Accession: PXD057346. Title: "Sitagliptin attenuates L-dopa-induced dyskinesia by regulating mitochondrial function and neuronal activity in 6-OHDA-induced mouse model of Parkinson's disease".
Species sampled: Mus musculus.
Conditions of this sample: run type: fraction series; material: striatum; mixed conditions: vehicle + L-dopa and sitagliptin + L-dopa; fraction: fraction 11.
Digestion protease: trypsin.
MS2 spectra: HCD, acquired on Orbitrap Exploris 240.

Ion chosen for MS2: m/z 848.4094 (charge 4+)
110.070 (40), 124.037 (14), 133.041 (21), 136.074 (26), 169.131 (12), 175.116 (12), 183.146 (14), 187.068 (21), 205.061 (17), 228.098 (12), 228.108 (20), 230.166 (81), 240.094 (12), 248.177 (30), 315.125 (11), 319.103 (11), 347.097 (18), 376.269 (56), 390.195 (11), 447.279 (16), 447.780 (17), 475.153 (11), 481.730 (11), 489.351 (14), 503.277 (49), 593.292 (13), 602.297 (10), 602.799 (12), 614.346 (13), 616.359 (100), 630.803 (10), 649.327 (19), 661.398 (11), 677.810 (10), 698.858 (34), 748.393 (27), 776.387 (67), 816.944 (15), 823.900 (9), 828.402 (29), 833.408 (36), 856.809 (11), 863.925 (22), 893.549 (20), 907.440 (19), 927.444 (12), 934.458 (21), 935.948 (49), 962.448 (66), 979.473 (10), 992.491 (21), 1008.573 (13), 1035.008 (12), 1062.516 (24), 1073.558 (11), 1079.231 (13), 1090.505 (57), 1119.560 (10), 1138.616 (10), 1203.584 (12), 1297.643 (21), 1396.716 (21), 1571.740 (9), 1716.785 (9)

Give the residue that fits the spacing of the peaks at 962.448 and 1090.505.
A gap of 128.057 fits glutamine (Q), residue mass 128.059.

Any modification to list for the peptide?
Yes, the peptide is modified: a TMT 6/10/11-plex tag on the N-terminus, carbamidomethylation on C1, carbamidomethylation on C4, oxidation on M10, carbamidomethylation on C15, carbamidomethylation on C18, carbamidomethylation on C21, a TMT 6/10/11-plex tag on K22 and a TMT 6/10/11-plex tag on K23.

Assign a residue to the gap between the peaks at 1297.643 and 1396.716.
Measured gap 99.073 versus residue mass 99.068: a match to valine (V).

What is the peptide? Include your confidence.
#1 (+229.16)-C(+57.02)ILC(+57.02)GEQLGM(+15.99)LGSAC(+57.02)VVC(+57.02)EDC(+57.02)K(+229.16)K(+229.16)	confident

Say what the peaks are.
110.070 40 ?
124.037 14 ?
133.041 21 C(cam) immonium
136.074 26 ?
169.131 12 ?
175.116 12 ?
183.146 14 ?
187.068 21 internal GE
205.061 17 internal GM(+15.99)
228.098 12 ?
228.108 20 ?
230.166 81 tag ion
240.094 12 ?
248.177 30 ?
315.125 11 internal GEQ
319.103 11 internal SAC(+57.02)
347.097 18 internal C(+57.02)GE
376.269 56 y1
390.195 11 b1
447.279 16 y3²⁺
447.780 17 y3²⁺ M+1
475.153 11 internal C(+57.02)GEQ
481.730 11 ?
489.351 14 ?
503.277 49 b2
593.292 13 ?
602.297 10 ?
602.799 12 ?
614.346 13 ?
616.359 100 b3
630.803 10 ?
649.327 19 y6²⁺
661.398 11 ?
677.810 10 ?
698.858 34 y7²⁺
748.393 27 y8²⁺
776.387 67 b4
816.944 15 ?
823.900 9 ?
828.402 29 y9²⁺
833.408 36 b5
856.809 11 ?
863.925 22 y10²⁺
893.549 20 y3
907.440 19 y11²⁺
927.444 12 y12-NH3²⁺
934.458 21 a6
935.948 49 y12²⁺
962.448 66 b6
979.473 10 ?
992.491 21 y13²⁺
1008.573 13 y4
1035.008 12 ?
1062.516 24 a7
1073.558 11 ?
1079.231 13 ?
1090.505 57 b7
1119.560 10 ?
1138.616 10 ?
1203.584 12 b8
1297.643 21 y6
1396.716 21 y7
1571.740 9 ?
1716.785 9 ?